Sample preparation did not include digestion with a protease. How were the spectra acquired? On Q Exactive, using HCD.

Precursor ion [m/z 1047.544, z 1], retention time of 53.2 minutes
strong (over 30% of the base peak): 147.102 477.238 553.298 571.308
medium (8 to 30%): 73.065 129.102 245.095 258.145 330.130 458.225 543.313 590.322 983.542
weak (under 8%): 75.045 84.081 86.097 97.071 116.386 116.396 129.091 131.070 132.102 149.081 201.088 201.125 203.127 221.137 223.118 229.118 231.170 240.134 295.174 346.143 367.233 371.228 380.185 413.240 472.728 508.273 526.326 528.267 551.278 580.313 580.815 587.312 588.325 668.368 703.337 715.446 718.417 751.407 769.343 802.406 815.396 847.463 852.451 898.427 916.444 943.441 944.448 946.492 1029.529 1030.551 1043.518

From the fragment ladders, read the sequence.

Neutral mass 1046.537 Da (precursor m/z 1047.544, 1+).

Stepping through the y ions from the C-terminus, beginning from water plus a proton (19.018):
y1 132.102: +113.084 = L/I
y3 380.185: +248.083 = tentatively M(+15.99) + T, order unknown
y4 477.238: +97.053 = P
y5 590.322: +113.084 = L/I
y6 718.417: +128.095 = K
y7 847.463: +129.046 = E
Delta (MH+ - last y): 200.08 = tentatively A + E, or C + P, order unknown

Reading the b ions from the N-terminus, with a proton (1.007) as the start:
b2 201.088: +200.081 = tentatively A + E, or C + P, order unknown
b3 330.130: +129.042 = E
b4 458.225: +128.095 = K
b5 571.308: +113.083 = L/I
b6 668.368: +97.060 = P
b7 815.396: +147.028 = M(+15.99)
b8 916.444: +101.048 = T
Mass difference, last b ion to MH+ minus H2O: 113.09 = L/I

Sequence with mass gaps: [200.081 Da]EKLPM[+15.9949]TL. L stands for leucine or isoleucine, which have the same mass.

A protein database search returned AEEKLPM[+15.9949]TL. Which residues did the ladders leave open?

Gap 200.081 -> AE (200.080)
The whole peptide comes to 1046.532 Da, against 1046.537 measured.

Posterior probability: 0.99
Fragment assignments: y1 (132.102) | y3 (380.185) | y4 (477.238) | y5 (590.322) | y6 (718.417) | y7 (847.463) | b2 (201.088) | b3 (330.130) | b4 (458.225) | b5 (571.308) | b6 (668.368) | b7 (815.396) | b8 (916.444) | y4-CH4SO (413.240) | y5-CH4SO (526.326) | b5-H2O (553.298) | b8-CH4SO (852.451) | b8-H2O (898.427) | a5 (543.313) | precursor-CH4SO (983.542) | precursor-H2O (1029.529) | internal-EK-H2O (240.134) | internal-PM[+15.9949] (245.095) | internal-EK (258.145) | internal-PM[+15.9949]T (346.143) | internal-EKL (371.228) | imm. K-NH3 (84.081) | imm. L/I (86.097)